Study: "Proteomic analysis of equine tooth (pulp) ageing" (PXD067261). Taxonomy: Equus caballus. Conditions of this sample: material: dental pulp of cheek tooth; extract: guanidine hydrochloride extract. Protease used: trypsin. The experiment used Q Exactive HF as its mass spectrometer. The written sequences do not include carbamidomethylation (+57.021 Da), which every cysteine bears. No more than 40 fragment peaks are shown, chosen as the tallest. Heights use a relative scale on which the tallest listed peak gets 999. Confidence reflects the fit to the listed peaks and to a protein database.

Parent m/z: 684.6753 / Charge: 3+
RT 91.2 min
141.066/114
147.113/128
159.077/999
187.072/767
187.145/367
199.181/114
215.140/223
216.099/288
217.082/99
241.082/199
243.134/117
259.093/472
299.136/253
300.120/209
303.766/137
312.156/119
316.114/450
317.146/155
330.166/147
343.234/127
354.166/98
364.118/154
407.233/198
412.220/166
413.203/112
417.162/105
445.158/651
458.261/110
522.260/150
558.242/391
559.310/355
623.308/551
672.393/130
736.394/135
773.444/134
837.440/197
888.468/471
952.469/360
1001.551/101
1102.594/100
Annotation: 147.113 y1 +K; 407.233 y3 +M(+15.99)I; 522.260 y4 +D; 623.308 y5 +T; 312.156 y5^2+; 736.394 y6 +I; 837.440 y7 +T; 952.469 y8 +D; 187.072 b2 +DA; 316.114 b3 +E; 445.158 b4 +E; 558.242 b5 +I; 343.234 y3-CH4SO; 458.261 y4-CH4SO; 559.310 y5-CH4SO; 672.393 y6-CH4SO; 773.444 y7-CH4SO; 888.468 y8-CH4SO; 1001.551 y9-CH4SO; 1102.594 y10-CH4SO; 159.077 a2; 417.162 a4; 187.145 TI-CO internal; 215.140 TI internal; 216.099 SQ internal; 217.082 DT internal; 241.082 EE-H2O internal; 243.134 EI internal; 259.093 EE internal; 299.136 SQT-H2O internal; 317.146 SQT internal; 330.166 TID internal; 364.118 TDM(+15.99) internal
Best match: DAEEIISQTIDTITDM(+15.99)IK
Certainty: confident
Modified residues: oxidation on M16
Theoretical neutral mass: 2050.9980 Da
Error: +2.9 ppm
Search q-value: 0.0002
Protein: Collagen alpha-1(VI) chain (COL6A1, A0A3Q2KM06)
Location: 223-240
Precursor neutral mass: 2051.004 Da
Order taken from the database: D1-A2, I6-I10, M16-I17